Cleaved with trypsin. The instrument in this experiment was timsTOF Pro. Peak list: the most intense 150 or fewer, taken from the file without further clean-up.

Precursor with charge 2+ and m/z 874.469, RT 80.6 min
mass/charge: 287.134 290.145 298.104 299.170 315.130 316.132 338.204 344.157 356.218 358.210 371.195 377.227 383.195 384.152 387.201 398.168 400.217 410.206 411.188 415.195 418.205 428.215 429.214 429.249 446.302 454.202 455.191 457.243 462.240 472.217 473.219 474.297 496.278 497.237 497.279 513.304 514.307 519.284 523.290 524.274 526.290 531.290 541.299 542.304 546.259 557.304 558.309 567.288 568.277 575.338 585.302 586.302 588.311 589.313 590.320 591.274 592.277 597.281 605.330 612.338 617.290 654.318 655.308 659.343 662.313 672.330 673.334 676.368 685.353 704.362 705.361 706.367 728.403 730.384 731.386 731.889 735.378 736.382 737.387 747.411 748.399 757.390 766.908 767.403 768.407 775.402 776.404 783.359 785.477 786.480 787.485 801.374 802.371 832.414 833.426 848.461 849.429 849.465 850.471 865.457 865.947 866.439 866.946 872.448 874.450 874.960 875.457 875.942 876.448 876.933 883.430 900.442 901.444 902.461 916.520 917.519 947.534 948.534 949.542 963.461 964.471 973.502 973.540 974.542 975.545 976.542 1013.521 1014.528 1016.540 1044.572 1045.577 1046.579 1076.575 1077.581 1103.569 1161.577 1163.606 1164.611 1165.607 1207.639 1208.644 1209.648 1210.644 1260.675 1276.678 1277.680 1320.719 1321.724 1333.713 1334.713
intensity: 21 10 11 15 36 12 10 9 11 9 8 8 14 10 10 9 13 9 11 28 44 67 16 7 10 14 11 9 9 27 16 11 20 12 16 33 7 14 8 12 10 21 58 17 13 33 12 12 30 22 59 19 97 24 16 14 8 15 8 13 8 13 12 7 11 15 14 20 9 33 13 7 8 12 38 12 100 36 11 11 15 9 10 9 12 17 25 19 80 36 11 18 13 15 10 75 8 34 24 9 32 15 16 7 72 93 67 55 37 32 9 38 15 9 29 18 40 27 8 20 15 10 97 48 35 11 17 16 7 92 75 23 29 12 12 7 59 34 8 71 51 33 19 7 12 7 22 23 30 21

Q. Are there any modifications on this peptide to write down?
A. Negative.

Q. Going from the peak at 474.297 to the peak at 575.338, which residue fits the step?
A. It works out to 101.041, which fits threonine (T) (residue mass 101.048).

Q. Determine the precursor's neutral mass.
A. 1746.923 Da, from (m/z − 1.00728) × 2.

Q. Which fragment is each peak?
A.
- y4, 474.297
- y5 +T, 575.338
- y7 +PI, 785.477
- y8 +M, 916.520
- y9 +G, 973.540
- y10 +A, 1044.572
- y11 +Y, 1207.639
- y12 +L, 1320.719
- b3 +GQE, 315.130
- b4 +L, 428.215
- b5 +L, 541.299
- b6 +Y, 704.362
- b7 +A, 775.402
- b8 +G, 832.414
- b9 +M, 963.461
- b3-NH3, 298.104
- b4-H2O, 410.206
- b4-NH3, 411.188
- b5-H2O, 523.290
- b5-NH3, 524.274
- b7-H2O, 757.390
- a3, 287.134
- a4, 400.217
- a5, 513.304
- a6, 676.368
- parent-H2O++, 865.457
- parent-NH3++, 865.947
- internal-ELL, 356.218
- internal-QEL, 371.195
- internal-ELLY, 519.284
- internal-PITDV, 526.290
- b3 13C, 316.132
- a5 13C, 514.307
- b5 13C, 542.304
- b6 13C, 705.361
- b6 13C2, 706.367
- y7 13C, 786.480
- y7 13C2, 787.485
- y8 13C, 917.519
- b9 13C, 964.471
- y9 13C, 974.542
- y9 13C2, 975.545
- y9 13C3, 976.542
- y10 13C, 1045.577
- y10 13C2, 1046.579
- y11 13C, 1208.644
- y11 13C2, 1209.648
- y11 13C3, 1210.644
- y12 13C, 1321.724

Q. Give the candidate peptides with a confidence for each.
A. GQELLYAGMPITDVIK (confident)

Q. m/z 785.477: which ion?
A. Ion y7 is the peak at m/z 785.477: the last 7 residues (PITDVIK), charge 1+.

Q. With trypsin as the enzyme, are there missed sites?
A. No, none.

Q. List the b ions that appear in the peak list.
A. b3, b4, b5, b6, b7, b8 and b9.

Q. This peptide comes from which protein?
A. ATP-citrate synthase (XAT740_LOCUS25956, A0A814ZRR4, Adineta ricciae), residues 866 to 881; number of other genes with the same peptide: 11.